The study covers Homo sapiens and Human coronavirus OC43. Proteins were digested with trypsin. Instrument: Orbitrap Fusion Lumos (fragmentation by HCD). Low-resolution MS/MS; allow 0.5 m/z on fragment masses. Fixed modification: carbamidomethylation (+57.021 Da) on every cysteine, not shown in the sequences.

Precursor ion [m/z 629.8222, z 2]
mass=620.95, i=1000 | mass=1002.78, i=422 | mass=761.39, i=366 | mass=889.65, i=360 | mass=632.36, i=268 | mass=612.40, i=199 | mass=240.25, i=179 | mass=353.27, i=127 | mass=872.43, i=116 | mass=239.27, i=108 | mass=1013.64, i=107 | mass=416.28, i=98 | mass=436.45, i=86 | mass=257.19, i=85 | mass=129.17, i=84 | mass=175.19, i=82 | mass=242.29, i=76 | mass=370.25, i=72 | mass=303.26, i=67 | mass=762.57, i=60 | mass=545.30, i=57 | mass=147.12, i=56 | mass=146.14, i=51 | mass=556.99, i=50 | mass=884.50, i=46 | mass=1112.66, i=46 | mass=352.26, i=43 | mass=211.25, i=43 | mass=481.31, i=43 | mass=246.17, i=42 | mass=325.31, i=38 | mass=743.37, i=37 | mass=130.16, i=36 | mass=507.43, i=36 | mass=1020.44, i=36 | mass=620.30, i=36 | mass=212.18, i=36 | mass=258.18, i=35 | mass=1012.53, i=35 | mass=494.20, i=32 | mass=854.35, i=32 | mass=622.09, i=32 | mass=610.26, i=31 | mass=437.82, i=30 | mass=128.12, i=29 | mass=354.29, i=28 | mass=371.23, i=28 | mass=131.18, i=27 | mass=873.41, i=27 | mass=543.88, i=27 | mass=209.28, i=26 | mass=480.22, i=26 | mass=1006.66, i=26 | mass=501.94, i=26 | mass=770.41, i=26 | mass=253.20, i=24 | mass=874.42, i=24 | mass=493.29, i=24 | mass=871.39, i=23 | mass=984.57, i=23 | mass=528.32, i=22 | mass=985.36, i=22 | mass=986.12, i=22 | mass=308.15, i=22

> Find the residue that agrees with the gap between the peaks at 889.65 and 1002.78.
The gap comes to 113.13. The residue that fits is leucine or isoleucine (L/I), residue mass 113.08.

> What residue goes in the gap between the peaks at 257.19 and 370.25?
Observed 113.06, residue mass 113.08, matched to leucine or isoleucine (L/I).

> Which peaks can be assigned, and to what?
175.19 y1 +R, 303.26 y2 +Q, 416.28 y3 +L, 545.30 y4 +E, 632.36 y5 +S, 761.39 y6 +E, 889.65 y7 +Q, 1002.78 y8 +L, 501.94 y8^2, 257.19 b2 +QQ, 370.25 b3 +L, 528.32 y4-NH3, 743.37 y6-H2O, 871.39 y7-H2O, 872.43 y7-NH3, 436.45 y7-H2O^2, 984.57 y8-H2O, 1112.66 y9-H2O, 239.27 b2-H2O, 240.25 b2-NH3, 352.26 b3-H2O, 353.27 b3-NH3, 480.22 b4-H2O, 481.31 b4-NH3, 610.26 b5-NH3, 620.95 p-H2O^2, 354.29 b3-NH3 iso1, 762.57 y6 iso1, 873.41 y7-NH3 iso1

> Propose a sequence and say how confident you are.
QQLQESELQR (0.99)

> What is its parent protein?
Centrosomal protein of 112 kDa (CEP112, Q8N8E3, Homo sapiens), residues 518 to 527.